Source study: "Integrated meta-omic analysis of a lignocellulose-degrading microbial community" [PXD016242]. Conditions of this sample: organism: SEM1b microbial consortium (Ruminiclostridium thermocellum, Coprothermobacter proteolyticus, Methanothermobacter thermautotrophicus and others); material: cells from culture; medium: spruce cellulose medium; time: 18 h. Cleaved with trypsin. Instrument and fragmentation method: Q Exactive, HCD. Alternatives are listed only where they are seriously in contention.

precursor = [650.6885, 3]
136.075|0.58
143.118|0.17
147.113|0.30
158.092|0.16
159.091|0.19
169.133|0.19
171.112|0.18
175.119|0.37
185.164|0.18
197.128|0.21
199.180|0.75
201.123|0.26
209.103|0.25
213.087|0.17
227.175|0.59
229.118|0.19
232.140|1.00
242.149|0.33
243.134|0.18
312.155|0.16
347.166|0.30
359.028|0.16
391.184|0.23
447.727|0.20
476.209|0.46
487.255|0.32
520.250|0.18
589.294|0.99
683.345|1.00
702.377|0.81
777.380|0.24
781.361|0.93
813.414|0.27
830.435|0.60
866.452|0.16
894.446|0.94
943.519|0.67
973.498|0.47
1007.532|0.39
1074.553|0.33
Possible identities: {"AHPDVFNILLQILEDGR": "99%"}
PTMs: none; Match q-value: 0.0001; Neutral mass: 1949.044 Da; Order taken from the database: A1-H2, P3-V5, F6-N7
Fragment ions:
  232.140 y2
  589.294 y5
  894.446 b8
  781.361 b7
  702.377 y6
  199.180 internal-IL-CO
  943.519 y8
  830.435 y7
  227.175 internal-IL
  476.209 y4
  1007.532 b9
  175.119 y1
  242.149 internal-LQ
  347.166 y3
  813.414 y7-NH3
  209.103 b2
  391.184 b7(2+)
  447.727 b8(2+)
  243.134 internal-LE
  520.250 b5
  213.087 internal-PD
  312.155 internal-PDV
  866.452 a8
  158.092 y1-NH3